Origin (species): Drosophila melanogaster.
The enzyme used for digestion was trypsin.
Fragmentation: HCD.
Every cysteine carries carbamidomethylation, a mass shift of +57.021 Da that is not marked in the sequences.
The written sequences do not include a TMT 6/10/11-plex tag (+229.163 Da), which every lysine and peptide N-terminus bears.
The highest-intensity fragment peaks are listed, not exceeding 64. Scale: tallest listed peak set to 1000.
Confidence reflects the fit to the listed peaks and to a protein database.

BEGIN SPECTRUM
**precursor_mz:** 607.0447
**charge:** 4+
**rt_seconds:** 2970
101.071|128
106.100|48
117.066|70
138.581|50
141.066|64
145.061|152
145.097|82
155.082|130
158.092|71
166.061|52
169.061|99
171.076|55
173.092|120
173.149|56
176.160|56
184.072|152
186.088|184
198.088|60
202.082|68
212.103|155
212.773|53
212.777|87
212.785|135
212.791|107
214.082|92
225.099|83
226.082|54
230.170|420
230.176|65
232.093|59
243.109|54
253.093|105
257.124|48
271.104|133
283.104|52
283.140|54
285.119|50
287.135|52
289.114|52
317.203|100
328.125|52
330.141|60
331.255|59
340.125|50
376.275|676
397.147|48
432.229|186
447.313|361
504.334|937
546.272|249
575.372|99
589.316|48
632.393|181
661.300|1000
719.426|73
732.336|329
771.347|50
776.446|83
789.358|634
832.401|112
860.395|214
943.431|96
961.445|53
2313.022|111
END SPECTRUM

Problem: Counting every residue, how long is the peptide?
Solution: Its length is 24 residues.

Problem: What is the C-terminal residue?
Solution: K, lysine.

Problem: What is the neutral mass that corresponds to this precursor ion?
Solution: 2424.150 Da. Working: subtract the proton mass 1.00728 from the m/z, then multiply by 4.

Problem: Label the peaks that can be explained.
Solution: y1 +K = 376.28 | y2 +A = 447.31 | y3 +G = 504.33 | y4 +A = 575.37 | y5 +G = 632.39 | y6 +S = 719.43 | y7 +G = 776.45 | b1 +S = 317.20 | b2 +D = 432.23 | b3 +N = 546.27 | b4 +D = 661.30 | b5 +A = 732.34 | b6 +G = 789.36 | b7 +A = 860.40 | b8 +T = 961.45 | b6-H2O = 771.35 | b8-H2O = 943.43 | a7 = 832.40 | internal GS-CO = 117.07 | internal GS = 145.06 | internal AT-CO = 145.10 | internal AT-H2O = 155.08 | internal AN-CO = 158.09 | internal AT = 173.09 | internal GSG-H2O = 184.07 | internal AN = 186.09 | internal GSG = 202.08 | internal SGS-H2O = 214.08 | internal SGS = 232.09 | internal NAG = 243.11 | internal ANA = 257.12 | internal TAN = 287.14 | internal GSGS = 289.11 | internal NAGS = 330.14 | cleaved tag = 230.17

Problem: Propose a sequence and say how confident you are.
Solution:
1. SDNDAGATANAGSGSGSGSGAGAK | 99%

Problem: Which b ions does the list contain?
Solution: b1, b2, b3, b4, b5, b6, b7 and b8.

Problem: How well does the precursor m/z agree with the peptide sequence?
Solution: The calculated m/z is 607.0452, so the error is -0.9 ppm.